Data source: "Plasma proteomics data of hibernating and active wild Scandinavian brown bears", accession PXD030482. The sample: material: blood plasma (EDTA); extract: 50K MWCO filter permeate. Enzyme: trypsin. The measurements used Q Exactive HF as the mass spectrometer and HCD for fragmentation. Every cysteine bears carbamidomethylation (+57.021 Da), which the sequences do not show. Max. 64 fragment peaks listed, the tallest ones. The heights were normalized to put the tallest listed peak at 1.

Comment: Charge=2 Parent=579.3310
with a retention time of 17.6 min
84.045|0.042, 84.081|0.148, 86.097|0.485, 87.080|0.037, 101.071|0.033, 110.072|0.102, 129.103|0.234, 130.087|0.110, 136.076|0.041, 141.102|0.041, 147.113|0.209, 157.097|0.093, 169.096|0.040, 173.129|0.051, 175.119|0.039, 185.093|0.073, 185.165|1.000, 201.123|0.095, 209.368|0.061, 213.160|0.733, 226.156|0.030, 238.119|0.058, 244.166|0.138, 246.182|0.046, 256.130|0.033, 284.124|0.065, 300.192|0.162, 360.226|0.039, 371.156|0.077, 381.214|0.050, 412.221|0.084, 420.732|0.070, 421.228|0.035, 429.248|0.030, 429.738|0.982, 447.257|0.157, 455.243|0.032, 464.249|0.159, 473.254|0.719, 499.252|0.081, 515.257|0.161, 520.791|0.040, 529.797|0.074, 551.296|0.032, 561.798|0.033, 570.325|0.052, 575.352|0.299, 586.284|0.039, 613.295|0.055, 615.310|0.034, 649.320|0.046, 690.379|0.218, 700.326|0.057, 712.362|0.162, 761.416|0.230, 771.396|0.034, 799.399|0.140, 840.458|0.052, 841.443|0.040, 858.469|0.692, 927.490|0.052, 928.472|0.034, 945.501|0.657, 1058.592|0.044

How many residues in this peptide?
Number of residues: 11.

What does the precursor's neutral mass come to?
Neutral mass: 1156.647 Da; formula: (m/z − 1.00728) × 2.

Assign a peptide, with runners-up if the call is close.
VLSPADKSNVK
Match probability: 99%

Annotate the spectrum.
84.081 = imm. K-NH3, 86.097 = imm. L/I, 129.103 = y1-H2O, 130.087 = y1-NH3, 141.102 = int PA-CO, 147.113 = y1, 157.097 = int SP-CO, 169.096 = int PA, 173.129 = int LS-CO, 185.093 = int SP, 185.165 = a2, 201.123 = int LS, 213.160 = b2, 238.119 = int SPA-H2O, 246.182 = y2, 256.130 = int SPA, 284.124 = int PAD, 300.192 = b3, 360.226 = y3, 371.156 = int SPAD, 381.214 = y7(2+), 412.221 = int PADK, 420.732 = y8-H2O(2+), 421.228 = y8-NH3(2+), 429.248 = y4-H2O, 429.738 = y8(2+), 447.257 = y4, 464.249 = y9-H2O(2+), 473.254 = y9(2+), 499.252 = int PADKS, 520.791 = y10-H2O(2+), 529.797 = y10(2+), 570.325 = precursor-H2O(2+), 575.352 = y5, 613.295 = int PADKSN, 690.379 = y6, 761.416 = y7, 840.458 = y8-H2O, 841.443 = y8-NH3, 858.469 = y8, 927.490 = y9-H2O, 928.472 = y9-NH3, 945.501 = y9, 1058.592 = y10